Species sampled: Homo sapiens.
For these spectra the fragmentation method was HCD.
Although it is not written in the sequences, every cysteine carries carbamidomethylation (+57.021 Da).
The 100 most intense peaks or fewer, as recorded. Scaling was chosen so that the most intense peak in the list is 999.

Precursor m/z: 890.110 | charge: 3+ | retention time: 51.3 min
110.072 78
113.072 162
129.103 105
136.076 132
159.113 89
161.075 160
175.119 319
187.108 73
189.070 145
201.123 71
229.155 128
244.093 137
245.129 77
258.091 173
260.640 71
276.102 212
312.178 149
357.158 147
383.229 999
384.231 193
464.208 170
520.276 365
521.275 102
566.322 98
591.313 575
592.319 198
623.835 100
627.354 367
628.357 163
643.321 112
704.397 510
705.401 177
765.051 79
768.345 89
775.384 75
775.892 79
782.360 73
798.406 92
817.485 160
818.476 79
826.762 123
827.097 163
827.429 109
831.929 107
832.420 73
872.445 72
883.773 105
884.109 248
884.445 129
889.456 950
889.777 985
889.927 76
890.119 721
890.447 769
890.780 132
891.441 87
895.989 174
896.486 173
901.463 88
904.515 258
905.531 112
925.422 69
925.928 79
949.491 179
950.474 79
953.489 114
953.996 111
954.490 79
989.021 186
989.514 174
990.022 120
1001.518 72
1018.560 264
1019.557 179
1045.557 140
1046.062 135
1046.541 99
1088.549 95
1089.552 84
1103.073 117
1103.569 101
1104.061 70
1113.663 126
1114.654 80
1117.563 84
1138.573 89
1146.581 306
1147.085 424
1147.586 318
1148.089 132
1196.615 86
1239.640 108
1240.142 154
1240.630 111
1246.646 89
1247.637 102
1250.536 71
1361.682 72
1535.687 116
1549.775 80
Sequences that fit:
* [Carbamyl]-M[Oxidation]SVSDLADKLSTDDLNSLIAHAHR: 99%
PTMs: carbamylation on the N-terminus and oxidation on M1 | Chemical formula: C110H182N34O41S | Monoisotopic mass: 2667.2922 Da | Matched intensity: 44% | Bonds covered: 20 of 23 | Protein match: MICOS complex subunit MIC60 (IMMT, Q16891) | Protein's organism: Homo sapiens
Fragment ions:
110.072 → Imm-H
159.113 → int(SV-28)
175.119 → y1
187.108 → int(SV)
201.123 → int(LS)
260.640 → y4^2
312.178 → y2
520.276 → y4
521.275 → y4+i
566.322 → y10^2
591.313 → y5
592.319 → y5+i
623.835 → y11^2
704.397 → y6
705.401 → y6+i
775.384 → y14^2
775.892 → y14^2+i
817.485 → y7
826.762 → y23^3
827.097 → y23^3+i
827.429 → y23^3+2i
831.929 → y15^2
884.109 → p-18^3
884.445 → p-18^3+i
895.989 → y16^2
896.486 → y16^2+i
904.515 → y8
953.489 → y17^2
953.996 → y17^2+i
954.490 → y17^2+2i
989.021 → y18^2
1001.518 → y9-17
1018.560 → y9
1019.557 → y9+i
1045.557 → y19^2
1046.062 → y19^2+i
1103.073 → y20^2
1103.569 → y20^2+i
1104.061 → y20^2+2i
1146.581 → y21^2
1147.085 → y21^2+i
1147.586 → y21^2+2i
1148.089 → y21^2+3i
1239.640 → y23^2
1240.142 → y23^2+i
1246.646 → y11
1361.682 → y12
1549.775 → y14